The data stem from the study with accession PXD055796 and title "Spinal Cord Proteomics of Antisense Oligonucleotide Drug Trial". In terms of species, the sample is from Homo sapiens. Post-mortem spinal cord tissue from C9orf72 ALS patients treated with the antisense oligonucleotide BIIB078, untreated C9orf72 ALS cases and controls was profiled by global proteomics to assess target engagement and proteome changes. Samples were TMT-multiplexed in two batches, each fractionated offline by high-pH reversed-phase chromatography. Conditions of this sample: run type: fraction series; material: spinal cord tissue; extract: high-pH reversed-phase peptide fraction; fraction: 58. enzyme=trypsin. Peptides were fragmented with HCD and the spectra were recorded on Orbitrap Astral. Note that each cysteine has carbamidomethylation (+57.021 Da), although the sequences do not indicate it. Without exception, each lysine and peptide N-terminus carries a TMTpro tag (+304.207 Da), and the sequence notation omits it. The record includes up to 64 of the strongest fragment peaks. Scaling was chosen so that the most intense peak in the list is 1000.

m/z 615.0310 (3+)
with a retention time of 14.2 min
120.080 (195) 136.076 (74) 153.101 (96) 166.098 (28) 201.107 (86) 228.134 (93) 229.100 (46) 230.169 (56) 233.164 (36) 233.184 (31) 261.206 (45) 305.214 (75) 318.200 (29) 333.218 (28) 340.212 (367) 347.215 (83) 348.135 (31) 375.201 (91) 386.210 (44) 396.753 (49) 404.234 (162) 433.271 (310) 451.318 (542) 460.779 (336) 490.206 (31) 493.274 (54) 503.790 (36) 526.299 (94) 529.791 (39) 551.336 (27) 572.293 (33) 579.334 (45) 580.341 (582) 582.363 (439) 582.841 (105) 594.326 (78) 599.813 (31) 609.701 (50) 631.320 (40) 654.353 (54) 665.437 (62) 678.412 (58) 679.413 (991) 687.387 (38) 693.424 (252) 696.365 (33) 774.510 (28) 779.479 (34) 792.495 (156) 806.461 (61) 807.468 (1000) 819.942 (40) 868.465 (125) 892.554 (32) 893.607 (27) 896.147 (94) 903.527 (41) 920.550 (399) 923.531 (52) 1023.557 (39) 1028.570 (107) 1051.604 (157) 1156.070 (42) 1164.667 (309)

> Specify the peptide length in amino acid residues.
10 residues.

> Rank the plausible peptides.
{"QFINLMLPMK": "99%"}

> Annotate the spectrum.
- 451.32: y1 +K
- 582.36: y2 +M
- 679.41: y3 +P
- 340.21: y3 2+
- 792.50: y4 +L
- 396.75: y4 2+
- 923.53: y5 +M
- 433.27: b1 +Q
- 580.34: b2 +F
- 693.42: b3 +I
- 807.47: b4 +N
- 920.55: b5 +L
- 1051.60: b6 +M
- 1164.67: b7 +L
- 903.53: b5-NH3
- 665.44: a3
- 892.55: a5
- 201.11: int(PM-CO)
- 228.13: int(IN)
- 229.10: int(PM)
- 375.20: int(FIN)
- 120.08: imm(F)
- 305.21: tag ion

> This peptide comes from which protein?
DNA-dependent protein kinase catalytic subunit (PRKDC, P78527), residues 3966 to 3975.

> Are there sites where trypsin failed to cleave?
None.